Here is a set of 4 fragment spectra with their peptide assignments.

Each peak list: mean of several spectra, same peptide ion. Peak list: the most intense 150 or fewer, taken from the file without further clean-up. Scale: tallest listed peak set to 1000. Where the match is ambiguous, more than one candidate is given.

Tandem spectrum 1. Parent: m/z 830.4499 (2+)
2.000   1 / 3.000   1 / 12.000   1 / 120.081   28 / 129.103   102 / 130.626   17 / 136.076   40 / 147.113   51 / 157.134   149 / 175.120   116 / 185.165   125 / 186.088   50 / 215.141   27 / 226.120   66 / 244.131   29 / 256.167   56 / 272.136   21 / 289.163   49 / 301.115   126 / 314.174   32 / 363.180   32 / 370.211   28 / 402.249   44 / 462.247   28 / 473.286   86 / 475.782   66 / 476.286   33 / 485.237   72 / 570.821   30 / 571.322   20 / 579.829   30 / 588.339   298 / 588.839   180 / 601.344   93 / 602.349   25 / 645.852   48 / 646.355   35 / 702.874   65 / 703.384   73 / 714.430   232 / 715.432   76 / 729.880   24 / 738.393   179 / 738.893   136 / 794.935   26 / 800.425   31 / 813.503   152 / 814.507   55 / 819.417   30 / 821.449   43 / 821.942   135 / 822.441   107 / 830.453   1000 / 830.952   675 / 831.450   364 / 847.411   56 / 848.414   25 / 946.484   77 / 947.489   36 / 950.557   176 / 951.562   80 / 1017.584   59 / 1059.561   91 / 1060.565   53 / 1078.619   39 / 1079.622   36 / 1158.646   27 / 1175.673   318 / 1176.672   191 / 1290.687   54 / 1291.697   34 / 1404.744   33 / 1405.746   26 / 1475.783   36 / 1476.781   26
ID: AIANDPQHVLQALNR, probability 0.99
Labelled peaks: 175.120 -> y1 | 289.163 -> y2 | 402.249 -> y3 | 473.286 -> y4 | 601.344 -> y5 | 714.430 -> y6 | 813.503 -> y7 | 950.557 -> y8 | 475.782 -> y8 2+ | 1078.619 -> y9 | 1175.673 -> y10 | 588.339 -> y10 2+ | 1290.687 -> y11 | 645.852 -> y11 2+ | 1404.744 -> y12 | 702.874 -> y12 2+ | 1475.783 -> y13 | 738.393 -> y13 2+ | 794.935 -> y14 2+ | 256.167 -> b3 | 370.211 -> b4 | 485.237 -> b5 | 847.411 -> b8 | 946.484 -> b9 | 1059.561 -> b10 | 272.136 -> y2-NH3 | 1158.646 -> y10-NH3 | 579.829 -> y10-NH3 2+ | 729.880 -> y13-NH3 2+ | 157.134 -> a2 | 819.417 -> a8 | 821.449 -> p-H2O 2+ | 821.942 -> p-NH3 2+ | 830.453 -> p 2+ | 186.088 -> AN internal | 226.120 -> PQ internal | 301.115 -> AND internal | 363.180 -> PQH internal | 462.247 -> PQHV internal | 703.384 -> PQHVLQ internal | 476.286 -> y8 2+ isotope | 588.839 -> y10 2+ isotope | 602.349 -> y5 isotope | 646.355 -> y11 2+ isotope | 715.432 -> y6 isotope | 738.893 -> y13 2+ isotope | 814.507 -> y7 isotope | 822.441 -> p-NH3 2+ isotope | 830.952 -> p 2+ isotope | 831.450 -> p 2+ 2nd isotope | 848.414 -> b8 isotope | 947.489 -> b9 isotope | 951.562 -> y8 isotope | 1060.565 -> b10 isotope | 1079.622 -> y9 isotope | 1176.672 -> y10 isotope | 1291.697 -> y11 isotope | 1405.746 -> y12 isotope | 1476.781 -> y13 isotope

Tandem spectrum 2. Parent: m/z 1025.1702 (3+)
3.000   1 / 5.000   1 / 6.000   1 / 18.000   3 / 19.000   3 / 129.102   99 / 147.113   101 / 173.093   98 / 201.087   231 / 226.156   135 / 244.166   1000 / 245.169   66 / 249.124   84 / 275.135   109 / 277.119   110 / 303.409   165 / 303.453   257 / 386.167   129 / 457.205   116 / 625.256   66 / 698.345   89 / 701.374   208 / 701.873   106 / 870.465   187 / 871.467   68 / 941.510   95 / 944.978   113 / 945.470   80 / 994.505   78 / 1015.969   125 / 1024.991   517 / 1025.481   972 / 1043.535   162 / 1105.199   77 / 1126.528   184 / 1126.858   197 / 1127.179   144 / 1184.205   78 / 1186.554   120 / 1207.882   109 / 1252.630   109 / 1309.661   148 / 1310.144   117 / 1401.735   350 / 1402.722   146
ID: AEGQANADDTLVVEASTPSLYAPQKSADPK, probability 0.90
Labelled peaks: 147.113 -> y1 | 244.166 -> y2 | 870.465 -> y8 | 941.510 -> y9 | 1401.735 -> y13 | 701.374 -> y13 2+ | 944.978 -> y18 2+ | 201.087 -> b2 | 386.167 -> b4 | 457.205 -> b5 | 129.102 -> y1-H2O | 226.156 -> y2-H2O | 625.256 -> b7-NH3 | 173.093 -> a2 | 245.169 -> y2 isotope | 701.873 -> y13 2+ isotope | 871.467 -> y8 isotope | 945.470 -> y18 2+ isotope | 1402.722 -> y13 isotope

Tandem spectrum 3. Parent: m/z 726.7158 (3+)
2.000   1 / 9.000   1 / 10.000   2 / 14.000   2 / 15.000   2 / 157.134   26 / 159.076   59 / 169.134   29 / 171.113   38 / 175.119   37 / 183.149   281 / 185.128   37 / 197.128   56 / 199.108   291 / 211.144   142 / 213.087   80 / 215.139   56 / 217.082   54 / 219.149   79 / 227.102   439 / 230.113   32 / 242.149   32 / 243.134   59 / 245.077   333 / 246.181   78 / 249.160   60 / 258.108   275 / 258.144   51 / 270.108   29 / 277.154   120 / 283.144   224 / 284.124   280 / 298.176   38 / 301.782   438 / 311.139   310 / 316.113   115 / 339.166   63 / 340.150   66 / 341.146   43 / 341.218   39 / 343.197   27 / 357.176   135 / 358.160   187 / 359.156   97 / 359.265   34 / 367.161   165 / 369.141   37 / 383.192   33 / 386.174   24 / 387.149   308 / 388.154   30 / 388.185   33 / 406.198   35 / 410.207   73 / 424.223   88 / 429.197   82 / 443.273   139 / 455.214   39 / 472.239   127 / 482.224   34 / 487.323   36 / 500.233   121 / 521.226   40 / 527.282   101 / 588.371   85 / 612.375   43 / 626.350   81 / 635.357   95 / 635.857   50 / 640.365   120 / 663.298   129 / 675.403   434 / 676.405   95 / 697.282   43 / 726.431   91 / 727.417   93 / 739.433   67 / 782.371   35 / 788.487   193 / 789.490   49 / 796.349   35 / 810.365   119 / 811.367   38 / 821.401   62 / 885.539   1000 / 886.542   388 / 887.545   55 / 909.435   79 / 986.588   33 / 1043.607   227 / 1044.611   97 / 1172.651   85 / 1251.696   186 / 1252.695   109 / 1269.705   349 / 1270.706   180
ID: AADEIYFVPEGTPLSTQLVK, probability 0.99
Labelled peaks: 246.181 -> y2 | 359.265 -> y3 | 487.323 -> y4 | 588.371 -> y5 | 675.403 -> y6 | 788.487 -> y7 | 885.539 -> y8 | 443.273 -> y8 2+ | 986.588 -> y9 | 1043.607 -> y10 | 1172.651 -> y11 | 1269.705 -> y12 | 635.357 -> y12 2+ | 258.108 -> b3 | 387.149 -> b4 | 500.233 -> b5 | 663.298 -> b6 | 810.365 -> b7 | 909.435 -> b8 | 1251.696 -> y12-H2O | 626.350 -> y12-H2O 2+ | 369.141 -> b4-H2O | 482.224 -> b5-H2O | 230.113 -> a3 | 359.156 -> a4 | 472.239 -> a5 | 782.371 -> a7 | 159.076 -> GT internal | 169.134 -> VP-CO internal | 171.113 -> TP-CO internal | 183.149 -> PL-CO internal | 197.128 -> VP internal | 199.108 -> TP internal | 211.144 -> PL internal | 215.139 -> EI-CO internal | 217.082 -> DE-CO internal | 227.102 -> PE internal | 242.149 -> QL internal | 243.134 -> EI internal | 245.077 -> DE internal | 249.160 -> IY-CO internal | 277.154 -> IY internal | 283.144 -> YF-CO internal | 284.124 -> PEG internal | 298.176 -> PLS internal | 311.139 -> YF internal | 316.113 -> ADE internal | 340.150 -> DEI-H2O internal | 341.218 -> QLV internal | 343.197 -> TQL internal | 358.160 -> DEI internal | 383.192 -> VPEG internal | 388.185 -> EIY-H2O internal | 406.198 -> EIY internal | 410.207 -> YFV internal | 424.223 -> IYF internal | 429.197 -> ADEI internal | 521.226 -> DEIY internal | 527.282 -> PLSTQ internal | 640.365 -> PLSTQL internal | 388.154 -> b4 isotope | 635.857 -> y12 2+ isotope | 676.405 -> y6 isotope | 789.490 -> y7 isotope | 811.367 -> b7 isotope | 886.542 -> y8 isotope | 887.545 -> y8 2nd isotope | 1044.611 -> y10 isotope | 1252.695 -> y12-H2O isotope | 1270.706 -> y12 isotope

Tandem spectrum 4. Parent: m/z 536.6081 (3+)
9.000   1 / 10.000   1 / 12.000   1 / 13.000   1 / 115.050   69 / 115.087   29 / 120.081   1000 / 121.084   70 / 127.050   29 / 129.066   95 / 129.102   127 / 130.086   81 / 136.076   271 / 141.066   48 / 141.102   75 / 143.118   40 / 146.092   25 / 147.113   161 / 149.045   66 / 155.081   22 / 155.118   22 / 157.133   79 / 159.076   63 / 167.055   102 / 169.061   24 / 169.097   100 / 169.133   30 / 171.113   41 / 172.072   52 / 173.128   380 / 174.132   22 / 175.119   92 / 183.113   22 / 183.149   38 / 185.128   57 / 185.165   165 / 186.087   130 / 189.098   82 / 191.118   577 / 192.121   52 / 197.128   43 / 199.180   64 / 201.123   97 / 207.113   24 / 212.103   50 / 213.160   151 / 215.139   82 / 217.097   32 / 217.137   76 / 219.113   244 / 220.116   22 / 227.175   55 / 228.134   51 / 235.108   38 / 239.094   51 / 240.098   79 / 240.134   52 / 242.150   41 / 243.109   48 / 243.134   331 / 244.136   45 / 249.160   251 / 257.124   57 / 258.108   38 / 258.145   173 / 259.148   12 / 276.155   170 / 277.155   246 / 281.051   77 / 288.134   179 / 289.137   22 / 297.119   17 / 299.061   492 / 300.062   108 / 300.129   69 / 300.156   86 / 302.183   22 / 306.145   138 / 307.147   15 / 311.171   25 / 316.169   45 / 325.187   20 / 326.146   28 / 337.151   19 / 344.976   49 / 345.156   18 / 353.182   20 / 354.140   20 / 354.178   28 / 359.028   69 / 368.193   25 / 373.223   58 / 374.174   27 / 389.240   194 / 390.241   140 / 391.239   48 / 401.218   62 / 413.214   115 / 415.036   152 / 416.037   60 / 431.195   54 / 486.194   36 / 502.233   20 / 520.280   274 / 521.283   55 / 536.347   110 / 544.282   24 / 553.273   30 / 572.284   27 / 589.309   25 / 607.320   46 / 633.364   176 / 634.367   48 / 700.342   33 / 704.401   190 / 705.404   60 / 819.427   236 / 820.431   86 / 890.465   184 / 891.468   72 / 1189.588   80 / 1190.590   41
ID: AFSIGGGQADALMLEK, probability 0.99
Labelled peaks: 147.113 -> y1 | 276.155 -> y2 | 389.240 -> y3 | 520.280 -> y4 | 633.364 -> y5 | 704.401 -> y6 | 819.427 -> y7 | 890.465 -> y8 | 1189.588 -> y12 | 219.113 -> b2 | 306.145 -> b3 | 129.102 -> y1-H2O | 130.086 -> y1-NH3 | 258.145 -> y2-H2O | 288.134 -> b3-H2O | 401.218 -> b4-H2O | 572.284 -> b7-H2O | 700.342 -> b8-H2O | 191.118 -> a2 | 115.050 -> GG internal | 143.118 -> IG-CO internal | 157.133 -> AL-CO internal | 171.113 -> IG internal | 172.072 -> GGG internal | 173.128 -> SI-CO internal | 183.113 -> SI-H2O internal | 185.128 -> AL internal | 186.087 -> GQ internal | 201.123 -> SI internal | 207.113 -> FS-CO internal | 215.139 -> LE-CO internal | 217.097 -> FS-H2O internal | 228.134 -> IGG internal | 235.108 -> FS internal | 243.109 -> GGQ internal | 243.134 -> LE internal | 257.124 -> GQA internal | 258.108 -> ADA internal | 300.129 -> GGGQ internal | 300.156 -> DAL internal | 316.169 -> ALM internal | 374.174 -> MLE internal | 431.195 -> DALM internal | 120.081 -> imm. F | 121.084 -> imm. F isotope | 174.132 -> SI-CO internal isotope | 192.121 -> a2 isotope | 220.116 -> b2 isotope | 244.136 -> LE internal isotope | 259.148 -> y2-H2O isotope | 289.137 -> b3-H2O isotope | 307.147 -> b3 isotope | 521.283 -> y4 isotope | 634.367 -> y5 isotope | 705.404 -> y6 isotope | 820.431 -> y7 isotope | 891.468 -> y8 isotope | 1190.590 -> y12 isotope

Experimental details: The material is from Escherichia coli. The experiment used HCD for fragmentation.